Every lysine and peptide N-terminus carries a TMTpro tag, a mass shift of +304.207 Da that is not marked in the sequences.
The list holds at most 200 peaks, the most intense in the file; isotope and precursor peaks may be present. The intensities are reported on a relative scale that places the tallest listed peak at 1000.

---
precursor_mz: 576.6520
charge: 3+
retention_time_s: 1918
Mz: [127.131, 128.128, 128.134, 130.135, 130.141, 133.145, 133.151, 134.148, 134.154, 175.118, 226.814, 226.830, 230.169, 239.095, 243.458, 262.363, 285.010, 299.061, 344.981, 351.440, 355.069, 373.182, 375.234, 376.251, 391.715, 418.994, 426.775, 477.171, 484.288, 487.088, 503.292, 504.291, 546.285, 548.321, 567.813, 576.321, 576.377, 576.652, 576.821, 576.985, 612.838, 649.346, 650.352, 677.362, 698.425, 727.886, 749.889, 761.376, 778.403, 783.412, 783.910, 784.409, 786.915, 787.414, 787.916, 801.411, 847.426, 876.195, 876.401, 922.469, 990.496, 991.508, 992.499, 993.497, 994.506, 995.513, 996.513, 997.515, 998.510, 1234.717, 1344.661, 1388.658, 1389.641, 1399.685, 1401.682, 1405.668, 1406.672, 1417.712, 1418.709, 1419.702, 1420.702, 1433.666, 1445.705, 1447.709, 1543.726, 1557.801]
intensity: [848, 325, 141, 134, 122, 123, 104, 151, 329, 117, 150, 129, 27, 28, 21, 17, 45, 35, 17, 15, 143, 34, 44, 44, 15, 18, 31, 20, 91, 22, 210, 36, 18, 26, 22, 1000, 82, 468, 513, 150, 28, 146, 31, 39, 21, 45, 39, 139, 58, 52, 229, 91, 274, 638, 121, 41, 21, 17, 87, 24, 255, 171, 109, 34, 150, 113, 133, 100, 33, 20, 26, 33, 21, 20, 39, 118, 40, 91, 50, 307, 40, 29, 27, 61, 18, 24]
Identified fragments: [(175.118, "y1 +R"), (375.234, "y3 +TV"), (761.376, "y6 +QEE"), (876.401, "y7 +D"), (426.775, "b2^2 +KD"), (484.288, "b3^2 +D"), (548.321, "b4^2 +Q"), (612.838, "b5^2 +E"), (677.362, "b6^2 +E"), (727.886, "b7^2 +T"), (576.652, "precursor^3"), (127.131, "reporter"), (128.128, "reporter"), (128.134, "reporter"), (130.135, "reporter"), (130.141, "reporter"), (133.145, "reporter"), (133.151, "reporter"), (134.148, "reporter"), (134.154, "reporter"), (576.985, "precursor^3 isotope")]
Likeliest peptide: KDDQEETVR
Assignment confidence: very likely, 90%
Modifications: only the fixed ones
Chemical formula: C60[13C]14H124N16[15N]4O26
Theoretical neutral mass: 1726.9347 Da
Matched intensity: 35%
Backbone bonds with an ion: 7 of 8
Observed mass: 1726.934 Da
Residues the ladder does not order: K1-D2

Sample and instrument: Protease used: trypsin. Instrument used: Orbitrap Fusion Lumos.